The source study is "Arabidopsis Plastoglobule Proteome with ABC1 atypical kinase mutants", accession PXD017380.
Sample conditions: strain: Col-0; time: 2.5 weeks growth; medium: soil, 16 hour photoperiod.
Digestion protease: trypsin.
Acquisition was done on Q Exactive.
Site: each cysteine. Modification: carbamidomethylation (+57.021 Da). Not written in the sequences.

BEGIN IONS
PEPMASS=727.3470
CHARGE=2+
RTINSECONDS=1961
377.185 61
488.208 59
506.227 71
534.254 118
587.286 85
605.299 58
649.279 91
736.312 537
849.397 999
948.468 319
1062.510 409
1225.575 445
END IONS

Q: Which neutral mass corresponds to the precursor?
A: Taking the proton mass 1.00728 off the m/z and then multiplying by 2 gives 1452.679 Da.

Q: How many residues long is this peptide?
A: It has 12 residues.

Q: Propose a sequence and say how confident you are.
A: EVYNVLSDEETR - confident, 99%

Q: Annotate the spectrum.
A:
534.254 y4
649.279 y5 +D
736.312 y6 +S
849.397 y7 +L
948.468 y8 +V
1062.510 y9 +N
1225.575 y10 +Y
506.227 b4
605.299 b5 +V
587.286 b5-18
377.185 int VYN

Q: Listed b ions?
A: b4 and b5.

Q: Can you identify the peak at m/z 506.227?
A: The identity of the m/z 506.227 peak is b4: the first 4 residues (EVYN), charge 1+.

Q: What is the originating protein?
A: NAD(P)H-quinone oxidoreductase subunit T, chloroplastic (ndhT, Q9SMS0), residues 154 to 165; it is shared, with other genes numbering 3.

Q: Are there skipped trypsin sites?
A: None were missed.